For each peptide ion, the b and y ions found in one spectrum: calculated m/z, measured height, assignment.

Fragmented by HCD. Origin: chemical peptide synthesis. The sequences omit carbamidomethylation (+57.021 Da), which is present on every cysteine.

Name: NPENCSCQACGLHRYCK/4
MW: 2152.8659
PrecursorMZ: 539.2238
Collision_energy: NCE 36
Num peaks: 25
147.113 14 y1
212.103 17 b2
307.143 16 y2
341.146 27 b3
365.173 4 y8+++
382.187 16 y5++
438.729 2 y6++
455.188 31 b4
467.240 39 y7++
470.207 12 y3
484.881 2 y11+++
547.255 81 y8++
582.774 100 y9++
615.219 30 b5
626.308 31 y4
646.803 32 y10++
702.251 14 b6
726.818 28 y11++
763.367 52 y5
770.334 11 y12++
862.282 3 b7
876.451 9 y6
933.472 30 y7
1093.503 15 y8
1164.540 12 y9

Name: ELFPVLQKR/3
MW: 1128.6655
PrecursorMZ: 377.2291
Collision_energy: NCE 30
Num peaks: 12
175.119 10 y1
216.140 2 y3++
243.134 2 b2
272.682 4 y4++
303.214 4 y2
322.216 9 y5++
370.742 100 y6++
431.272 16 y3
444.277 12 y7++
544.357 73 y4
643.425 40 y5
740.478 11 y6

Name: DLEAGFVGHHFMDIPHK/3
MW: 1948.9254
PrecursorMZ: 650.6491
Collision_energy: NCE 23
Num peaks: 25
147.113 10 y1
191.116 3 y3++
229.118 100 b2
284.172 5 y2
358.161 60 b3
381.224 20 y3
429.198 18 b4
486.219 6 b5
494.309 21 y4
512.755 4 y8++
581.285 6 y9++
605.786 4 b11++
609.795 24 y10++
633.288 13 b6
659.330 24 y11++
671.306 4 b12++
732.356 5 b7
732.864 17 y12++
740.376 5 y6
761.375 80 y13++
789.378 5 b8
796.893 99 y14++
861.414 99 y15++
902.417 5 b16++
1024.503 3 y8